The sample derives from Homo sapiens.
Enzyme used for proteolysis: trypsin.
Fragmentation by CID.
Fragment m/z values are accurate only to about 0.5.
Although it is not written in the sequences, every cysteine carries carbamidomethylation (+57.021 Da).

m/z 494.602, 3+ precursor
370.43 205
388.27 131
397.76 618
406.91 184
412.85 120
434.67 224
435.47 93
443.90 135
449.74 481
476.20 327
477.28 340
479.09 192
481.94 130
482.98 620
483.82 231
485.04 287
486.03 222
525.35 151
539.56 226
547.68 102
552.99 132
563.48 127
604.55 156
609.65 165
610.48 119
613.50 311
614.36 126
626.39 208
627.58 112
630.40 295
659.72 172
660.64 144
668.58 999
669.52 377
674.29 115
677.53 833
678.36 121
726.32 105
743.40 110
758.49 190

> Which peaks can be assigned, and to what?
* 388.27 = y3
* 525.35 = y4
* 626.39 = y5
* 613.50 = y10 2+
* 677.53 = y11 2+
* 743.40 = b6
* 668.58 = b11 2+
* 604.55 = b10 2+ or y10-H2O 2+
* 627.58 = y5 M+1

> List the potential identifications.
  KQVEEELTHLQK: firm

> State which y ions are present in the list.
y3, y4, y5, y10 and y11.

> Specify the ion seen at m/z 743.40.
m/z 743.40 is labelled b6, which refers to the first 6 residues (KQVEEE), charge 1+.

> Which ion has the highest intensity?
Assignment for m/z 668.58: b11 2+, i.e. the first 11 residues (KQVEEELTHLQ), charge 2+.

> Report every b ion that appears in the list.
b6 and b11.